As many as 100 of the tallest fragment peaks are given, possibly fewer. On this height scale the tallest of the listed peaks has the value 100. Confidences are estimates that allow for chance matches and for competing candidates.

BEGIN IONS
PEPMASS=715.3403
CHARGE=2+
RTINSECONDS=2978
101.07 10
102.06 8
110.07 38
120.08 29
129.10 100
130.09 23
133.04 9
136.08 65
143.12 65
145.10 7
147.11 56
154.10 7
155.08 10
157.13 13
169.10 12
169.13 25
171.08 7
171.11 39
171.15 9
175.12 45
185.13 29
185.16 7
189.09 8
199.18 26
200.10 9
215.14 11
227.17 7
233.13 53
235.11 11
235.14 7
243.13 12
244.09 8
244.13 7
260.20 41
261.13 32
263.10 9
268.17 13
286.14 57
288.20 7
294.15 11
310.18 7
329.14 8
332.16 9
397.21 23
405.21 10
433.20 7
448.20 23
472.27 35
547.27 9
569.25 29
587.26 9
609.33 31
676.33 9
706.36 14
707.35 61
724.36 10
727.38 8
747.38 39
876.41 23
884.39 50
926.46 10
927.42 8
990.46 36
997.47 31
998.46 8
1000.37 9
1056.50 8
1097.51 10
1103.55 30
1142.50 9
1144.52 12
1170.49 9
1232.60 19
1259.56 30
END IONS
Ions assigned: y1 (147.11), y2 (260.20), y4 (472.27), y5 (609.33), y6 (724.36), y7 (884.39), y8 (997.47), y10 (1259.56), b2 (171.11), b3 (286.14), b4 (433.20), b10 (1170.49), y1-H2O (129.10), y1-NH3 (130.09), y6-H2O (706.36), a2 (143.12), a4 (405.21), a10 (1142.50), imm H (110.07), imm F (120.08), imm C(cam) (133.04)
Top hit: AVDFIC[+57.0215]DHPDIK
Chance of being right: 99%
Molecular formula: C63H96N16O20S | Monoisotopic mass: 1428.6708 Da | Precursor error: -3.3 ppm | Matched intensity: 44% | Backbone bonds with an ion: 9 of 11 | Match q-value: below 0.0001 | Precursor neutral mass: 1428.666 Da | Residues whose order the peaks leave open: A1-V2, P9-D10

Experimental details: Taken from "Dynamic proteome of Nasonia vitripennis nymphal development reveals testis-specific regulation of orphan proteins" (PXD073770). Organism: Nasonia vitripennis. Proteolysis was carried out with trypsin. Instrument = Q Exactive HF.